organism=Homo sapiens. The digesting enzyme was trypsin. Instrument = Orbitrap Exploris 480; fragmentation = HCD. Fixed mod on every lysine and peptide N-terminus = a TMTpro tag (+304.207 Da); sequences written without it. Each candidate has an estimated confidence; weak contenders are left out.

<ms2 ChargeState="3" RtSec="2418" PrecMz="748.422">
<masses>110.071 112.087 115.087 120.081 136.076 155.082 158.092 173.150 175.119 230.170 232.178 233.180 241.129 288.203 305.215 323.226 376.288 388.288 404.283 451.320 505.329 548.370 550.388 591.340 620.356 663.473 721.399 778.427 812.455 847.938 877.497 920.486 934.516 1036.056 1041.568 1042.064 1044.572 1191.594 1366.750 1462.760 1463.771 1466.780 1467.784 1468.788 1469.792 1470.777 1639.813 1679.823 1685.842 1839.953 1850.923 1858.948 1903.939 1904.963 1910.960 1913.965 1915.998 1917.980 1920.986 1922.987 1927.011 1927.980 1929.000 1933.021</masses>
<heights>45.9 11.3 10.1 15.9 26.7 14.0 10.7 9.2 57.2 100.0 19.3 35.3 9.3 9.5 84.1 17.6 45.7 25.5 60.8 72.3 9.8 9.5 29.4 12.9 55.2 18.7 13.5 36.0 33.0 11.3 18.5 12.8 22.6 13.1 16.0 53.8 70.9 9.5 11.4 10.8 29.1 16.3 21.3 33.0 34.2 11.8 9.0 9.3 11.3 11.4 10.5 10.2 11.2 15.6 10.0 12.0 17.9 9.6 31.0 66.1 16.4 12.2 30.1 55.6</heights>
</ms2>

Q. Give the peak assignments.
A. 451.320 = y1 +K, 550.388 = y2 +V, 663.473 = y3 +L, 1366.750 = y9, 812.455 = y12++ +TGV, 920.486 = y14++ +TD, 404.283 = b1 +V, 505.329 = b2 +T, 620.356 = b3 +D, 721.399 = b4 +T, 778.427 = b5 +G, 877.497 = b6 +V, 934.516 = b7 +G, 376.288 = a1, 112.087 = imm(R-NH3), 305.215 = tag ion

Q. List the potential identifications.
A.
#1 VTDTGVGMTREELVK | 99%